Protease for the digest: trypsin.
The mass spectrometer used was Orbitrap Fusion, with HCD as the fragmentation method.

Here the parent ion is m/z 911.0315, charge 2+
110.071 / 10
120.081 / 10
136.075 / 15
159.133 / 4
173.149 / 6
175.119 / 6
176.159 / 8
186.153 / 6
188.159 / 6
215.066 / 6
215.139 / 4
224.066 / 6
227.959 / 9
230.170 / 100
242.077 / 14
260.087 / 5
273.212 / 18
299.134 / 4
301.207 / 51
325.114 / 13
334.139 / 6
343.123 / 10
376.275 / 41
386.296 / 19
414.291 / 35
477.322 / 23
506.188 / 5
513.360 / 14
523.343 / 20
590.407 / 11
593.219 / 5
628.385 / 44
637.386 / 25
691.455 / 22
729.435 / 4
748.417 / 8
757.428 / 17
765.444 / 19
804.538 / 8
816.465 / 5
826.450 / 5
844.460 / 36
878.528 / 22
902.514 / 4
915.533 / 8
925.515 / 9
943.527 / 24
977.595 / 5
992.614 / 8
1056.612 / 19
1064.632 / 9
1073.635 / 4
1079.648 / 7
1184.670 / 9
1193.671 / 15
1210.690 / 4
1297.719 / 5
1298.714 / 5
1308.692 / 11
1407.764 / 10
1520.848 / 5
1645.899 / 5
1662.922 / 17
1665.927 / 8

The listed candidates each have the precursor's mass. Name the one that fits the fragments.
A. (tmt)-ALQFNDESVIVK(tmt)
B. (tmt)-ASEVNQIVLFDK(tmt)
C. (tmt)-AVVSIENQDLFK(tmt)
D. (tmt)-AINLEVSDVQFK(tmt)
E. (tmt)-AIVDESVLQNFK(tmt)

E, sequence (tmt)-AIVDESVLQNFK(tmt).

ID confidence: 0.99
What each peak is:
imm(F)	120.081
tag ion	230.170
a1	273.212
b1	301.207
y1	376.275
a2	386.296
b2	414.291
b3	513.360
y2	523.343
b4	628.385
y3	637.386
a5	729.435
y4-NH3	748.417
b5	757.428
y4	765.444
a6	816.465
b6-H2O	826.450
b6	844.460
y5	878.528
precursor-NH3 2+	902.514
a7	915.533
b7-H2O	925.515
b7	943.527
y6	977.595
b8	1056.612
y7	1064.632
b9	1184.670
y8	1193.671
b10	1298.714
y9	1308.692
y10	1407.764
y11	1520.848